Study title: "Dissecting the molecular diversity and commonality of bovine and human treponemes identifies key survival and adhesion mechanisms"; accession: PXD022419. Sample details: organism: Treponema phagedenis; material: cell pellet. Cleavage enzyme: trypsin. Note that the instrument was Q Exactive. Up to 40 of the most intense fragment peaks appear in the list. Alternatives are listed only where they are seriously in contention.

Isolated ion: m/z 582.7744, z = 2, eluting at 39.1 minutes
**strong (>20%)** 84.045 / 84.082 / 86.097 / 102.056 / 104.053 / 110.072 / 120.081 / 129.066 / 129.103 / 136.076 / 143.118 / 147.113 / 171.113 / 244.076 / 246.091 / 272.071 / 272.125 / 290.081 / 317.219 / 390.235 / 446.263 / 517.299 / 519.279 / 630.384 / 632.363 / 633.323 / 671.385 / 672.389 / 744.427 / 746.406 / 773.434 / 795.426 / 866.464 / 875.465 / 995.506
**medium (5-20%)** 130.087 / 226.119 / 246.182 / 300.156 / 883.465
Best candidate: EC[Carbamidomethyl]MNIAEAVK
P(correct): 0.99
Elemental formula: C47H81N13O17S2
Monoisotopic mass: 1163.5315 Da
Explained intensity: 48%
Cleavages seen: 8 of 9
Residues the ladder does not order: E1-C2
Labelled peaks:
- y1-H2O, 129.10
- imm. L/I, 86.10
- y5, 517.30
- b2-H2O, 272.07
- y7, 744.43
- y8, 875.47
- imm. K-NH3, 84.08
- y1, 147.11
- imm. M, 104.05
- y6, 630.38
- imm. E-H2O, 84.05
- y3, 317.22
- int(AEA), 272.13
- b2, 290.08
- y4, 446.26
- a1, 102.06
- y1-NH3, 130.09
- y2, 246.18
Probable second peptide in the scan: AVEAYIETAAK, 2+, precursor 583.31. Ions: b2 171.11, b3 300.16, y4 390.24, y5 519.28, y6 632.36, y7 795.43, y8 866.46, y9 995.51